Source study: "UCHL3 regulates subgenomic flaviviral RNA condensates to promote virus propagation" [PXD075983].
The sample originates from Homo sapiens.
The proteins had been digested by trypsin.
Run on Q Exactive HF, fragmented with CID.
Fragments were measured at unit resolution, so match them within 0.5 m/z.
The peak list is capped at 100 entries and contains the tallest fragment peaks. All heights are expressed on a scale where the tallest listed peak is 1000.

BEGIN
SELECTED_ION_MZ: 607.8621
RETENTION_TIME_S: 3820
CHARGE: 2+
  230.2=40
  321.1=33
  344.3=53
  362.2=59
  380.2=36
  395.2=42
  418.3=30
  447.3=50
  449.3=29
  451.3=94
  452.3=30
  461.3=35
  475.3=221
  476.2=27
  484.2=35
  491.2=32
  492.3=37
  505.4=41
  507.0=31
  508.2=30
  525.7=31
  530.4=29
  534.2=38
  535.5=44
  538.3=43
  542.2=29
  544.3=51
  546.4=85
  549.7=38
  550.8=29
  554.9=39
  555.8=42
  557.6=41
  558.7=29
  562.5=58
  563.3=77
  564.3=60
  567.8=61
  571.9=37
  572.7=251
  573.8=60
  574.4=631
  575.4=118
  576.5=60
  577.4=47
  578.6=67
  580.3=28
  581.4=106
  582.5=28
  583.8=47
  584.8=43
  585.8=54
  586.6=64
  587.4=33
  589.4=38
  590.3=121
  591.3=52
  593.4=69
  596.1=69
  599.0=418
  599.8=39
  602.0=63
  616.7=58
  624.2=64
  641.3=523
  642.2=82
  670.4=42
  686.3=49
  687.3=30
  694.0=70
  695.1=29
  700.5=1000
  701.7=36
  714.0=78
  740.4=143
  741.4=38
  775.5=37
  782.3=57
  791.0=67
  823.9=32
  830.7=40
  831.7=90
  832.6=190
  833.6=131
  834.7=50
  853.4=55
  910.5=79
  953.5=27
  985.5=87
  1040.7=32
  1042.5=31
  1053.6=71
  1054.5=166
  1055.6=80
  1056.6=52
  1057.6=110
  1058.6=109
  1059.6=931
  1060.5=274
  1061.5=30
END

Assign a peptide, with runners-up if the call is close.
(+304.21)-GLVPPNASR
P(correct): 0.99

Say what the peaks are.
m/z 574.4: b3
m/z 641.3: y6
m/z 599.0: precursor-H2O++
m/z 475.3: b2
m/z 740.4: y7
m/z 575.4: b3 M+1
m/z 546.4: a3
m/z 642.2: y6 M+1
m/z 362.2: b1
m/z 853.4: y8
m/z 544.3: y5
m/z 741.4: y7 M+1
m/z 1040.7: b8
m/z 476.2: b2 M+1
m/z 953.5: b7

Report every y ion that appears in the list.
y5, y6, y7 and y8.

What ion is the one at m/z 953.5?
m/z 953.5: b7, the first 7 residues (GLVPPNA), charge 1+.